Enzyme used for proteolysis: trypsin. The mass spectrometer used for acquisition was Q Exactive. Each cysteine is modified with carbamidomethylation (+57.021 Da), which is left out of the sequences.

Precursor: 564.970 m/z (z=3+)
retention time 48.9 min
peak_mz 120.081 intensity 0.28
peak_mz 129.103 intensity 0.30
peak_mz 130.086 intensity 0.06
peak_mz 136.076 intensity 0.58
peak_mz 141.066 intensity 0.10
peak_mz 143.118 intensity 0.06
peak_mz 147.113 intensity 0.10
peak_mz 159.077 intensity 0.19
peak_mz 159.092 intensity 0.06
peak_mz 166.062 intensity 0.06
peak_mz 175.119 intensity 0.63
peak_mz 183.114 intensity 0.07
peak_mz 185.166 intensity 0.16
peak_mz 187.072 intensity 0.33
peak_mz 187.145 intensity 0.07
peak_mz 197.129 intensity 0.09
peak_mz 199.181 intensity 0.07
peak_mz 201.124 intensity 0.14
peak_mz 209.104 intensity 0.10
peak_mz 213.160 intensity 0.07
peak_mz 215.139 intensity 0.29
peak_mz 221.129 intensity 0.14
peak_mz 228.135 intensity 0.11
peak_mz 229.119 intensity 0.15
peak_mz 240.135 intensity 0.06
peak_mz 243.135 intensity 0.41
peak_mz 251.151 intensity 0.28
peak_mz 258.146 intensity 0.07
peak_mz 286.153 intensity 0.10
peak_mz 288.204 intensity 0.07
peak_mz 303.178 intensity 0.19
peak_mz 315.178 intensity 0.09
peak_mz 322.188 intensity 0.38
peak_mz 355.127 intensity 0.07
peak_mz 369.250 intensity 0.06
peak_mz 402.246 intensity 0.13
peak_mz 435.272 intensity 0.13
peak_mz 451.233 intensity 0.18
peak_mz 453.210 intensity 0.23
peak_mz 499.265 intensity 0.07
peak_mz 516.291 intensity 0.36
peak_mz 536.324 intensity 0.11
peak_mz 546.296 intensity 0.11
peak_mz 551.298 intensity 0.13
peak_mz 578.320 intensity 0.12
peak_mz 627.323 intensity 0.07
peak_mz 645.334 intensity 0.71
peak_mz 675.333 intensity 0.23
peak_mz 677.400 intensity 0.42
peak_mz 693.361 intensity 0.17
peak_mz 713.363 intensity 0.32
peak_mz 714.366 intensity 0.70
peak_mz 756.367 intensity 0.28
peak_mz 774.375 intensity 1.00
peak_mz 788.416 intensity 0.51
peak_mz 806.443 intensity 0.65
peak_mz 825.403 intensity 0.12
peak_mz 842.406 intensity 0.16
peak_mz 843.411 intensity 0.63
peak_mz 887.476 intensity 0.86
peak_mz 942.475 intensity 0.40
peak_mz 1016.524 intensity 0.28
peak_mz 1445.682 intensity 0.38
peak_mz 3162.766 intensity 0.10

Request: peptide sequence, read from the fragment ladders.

Neutral mass 1691.888 Da (precursor m/z 564.970, 3+).

With water plus a proton (19.018) as the starting point, the y ladder from the C-terminus reads:
y1 175.119: +156.101 = R
y2 303.178: +128.059 = Q
y3 402.246: +99.068 = V
y4 516.291: +114.045 = N
y5 645.334: +129.043 = E
y6 774.375: +129.041 = E
Delta (MH+ - last y): 918.52 = a gap, left open

Stepping through the b ions from the N-terminus, beginning from a proton (1.007):
b2 251.151: +250.144 = maybe H + L/I; order not shown
b3 322.188: +71.037 = A
b4 435.272: +113.084 = L/I
b6 677.400: +242.128 = maybe E + L/I, or K + N; order not shown
b7 806.443: +129.043 = E

Between the cleavages of b 806.443 and y 774.375, by the precursor mass: 113.08 = L/I

Putting the steps together: [250.144 Da]AL[242.128 Da]ELEENVQR. This is not a full sequence. L stands for leucine or isoleucine, which have the same mass.

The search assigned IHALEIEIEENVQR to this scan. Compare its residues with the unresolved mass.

IH accounts for the 250.144 gap (calc. 250.143).
EI accounts for the 242.128 gap (calc. 242.127).
Calculated mass 1691.884 Da; observed 1691.888 Da.

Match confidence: 99%
Fragment annotation:
- 175.119: y1 +R
- 303.178: y2 +Q
- 402.246: y3 +V
- 516.291: y4 +N
- 645.334: y5 +E
- 774.375: y6 +E
- 251.151: b2 +IH
- 322.188: b3 +A
- 435.272: b4 +L
- 677.400: b6 +EI
- 806.443: b7 +E
- 286.153: y2-17
- 499.265: y4-17
- 627.323: y5-18
- 756.367: y6-18
- 713.363: y12-17^2
- 209.104: HA internal
- 215.139: LE-28 internal
- 228.135: VQ internal
- 243.135: LE internal
- 451.233: HALE internal